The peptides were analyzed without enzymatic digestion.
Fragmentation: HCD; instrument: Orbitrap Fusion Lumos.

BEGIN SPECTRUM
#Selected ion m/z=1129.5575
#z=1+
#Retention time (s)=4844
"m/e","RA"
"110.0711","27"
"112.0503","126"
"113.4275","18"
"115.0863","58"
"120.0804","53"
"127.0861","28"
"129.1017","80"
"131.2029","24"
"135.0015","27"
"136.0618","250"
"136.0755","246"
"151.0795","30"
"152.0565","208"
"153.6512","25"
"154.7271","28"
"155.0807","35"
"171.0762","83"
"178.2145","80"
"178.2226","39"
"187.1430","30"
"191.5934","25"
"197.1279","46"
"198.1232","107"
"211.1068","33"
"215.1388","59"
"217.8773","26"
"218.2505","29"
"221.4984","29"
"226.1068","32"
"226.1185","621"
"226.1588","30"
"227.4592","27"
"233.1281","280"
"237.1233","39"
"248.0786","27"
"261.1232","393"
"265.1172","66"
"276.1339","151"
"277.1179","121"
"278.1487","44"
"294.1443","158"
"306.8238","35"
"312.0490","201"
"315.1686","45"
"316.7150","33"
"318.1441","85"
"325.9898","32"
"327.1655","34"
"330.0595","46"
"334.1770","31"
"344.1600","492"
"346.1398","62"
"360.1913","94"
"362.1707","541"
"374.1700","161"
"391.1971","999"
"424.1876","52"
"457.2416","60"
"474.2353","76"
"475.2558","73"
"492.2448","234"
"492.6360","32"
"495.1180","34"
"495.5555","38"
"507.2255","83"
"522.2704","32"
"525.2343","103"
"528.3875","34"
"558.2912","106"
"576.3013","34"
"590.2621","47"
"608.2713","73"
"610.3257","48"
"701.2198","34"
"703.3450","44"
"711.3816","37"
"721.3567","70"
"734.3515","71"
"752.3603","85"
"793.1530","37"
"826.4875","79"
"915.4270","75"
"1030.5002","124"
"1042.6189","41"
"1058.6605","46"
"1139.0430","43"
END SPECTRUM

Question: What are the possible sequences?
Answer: {"ITYPYTPQF": "99%"}

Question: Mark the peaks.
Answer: y2 294.1443, y3 391.1971, y4 492.2448, y6 752.3603, y7 915.4270, b2 215.1388, b4 475.2558, y2-18 276.1339, y4-18 474.2353, y6-18 734.3515, b4-18 457.2416, b6-18 721.3567, a2 187.1430, int TPQ 327.1655, int TYP-18 344.1600, int TYP 362.1707, int YPY 424.1876, int TYPY 525.2343, imm F 120.0804, imm Y 136.0755

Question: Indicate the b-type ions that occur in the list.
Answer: b2 and b4.

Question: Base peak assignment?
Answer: Ion y3 is the peak at m/z 391.1971: the last 3 residues (PQF), charge 1+.